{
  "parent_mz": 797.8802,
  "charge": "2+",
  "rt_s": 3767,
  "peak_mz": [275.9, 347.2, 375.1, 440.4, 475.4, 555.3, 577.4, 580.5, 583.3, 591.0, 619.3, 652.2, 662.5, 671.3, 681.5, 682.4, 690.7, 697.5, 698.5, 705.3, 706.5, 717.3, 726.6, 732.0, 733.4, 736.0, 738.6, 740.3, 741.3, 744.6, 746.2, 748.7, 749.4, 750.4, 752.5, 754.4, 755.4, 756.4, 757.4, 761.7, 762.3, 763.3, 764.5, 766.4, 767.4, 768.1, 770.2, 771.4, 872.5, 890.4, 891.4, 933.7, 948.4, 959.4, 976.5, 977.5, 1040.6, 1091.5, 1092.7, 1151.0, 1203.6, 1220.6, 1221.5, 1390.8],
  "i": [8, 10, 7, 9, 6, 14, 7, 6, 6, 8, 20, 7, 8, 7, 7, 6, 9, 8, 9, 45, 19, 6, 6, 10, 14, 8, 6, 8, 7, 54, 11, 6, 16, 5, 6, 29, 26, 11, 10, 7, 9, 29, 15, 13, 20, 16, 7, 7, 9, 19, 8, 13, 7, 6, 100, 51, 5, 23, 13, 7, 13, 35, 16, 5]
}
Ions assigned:
705.3: y5
440.4: y7++
976.5: y8
1091.5: y9
1220.6: y10
1390.8: y12
375.1: b4
619.3: b6
890.4: b9
1203.6: y10-NH3
347.2: a4
706.5: y5 M+1
891.4: b9 M+1
977.5: y8 M+1
1092.7: y9 M+1
1221.5: y10 M+1
Assignment: GM(ox)AVEDPSSPYK(carb)VR
Confidence: strong
Mods: oxidation on M2 and carbamylation on K12
Chemical formula: C67H107N19O24S
Calculated monoisotopic mass: 1593.7457 Da
Precursor error: +0.1 ppm
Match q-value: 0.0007
Observed mass: 1593.746 Da

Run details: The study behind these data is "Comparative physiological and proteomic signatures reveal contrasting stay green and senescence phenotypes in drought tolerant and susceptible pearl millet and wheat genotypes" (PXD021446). Organisms in this study: Triticum aestivum and [Pennisetum] glaucum subsp. monodii. Sample conditions: extract: total protein, SDS-PAGE pre-fractionated, in-gel tryptic digest. The proteins had been digested by trypsin. Measured on LTQ Orbitrap Elite (CID). Low-resolution MS/MS; allow 0.5 m/z on fragment masses.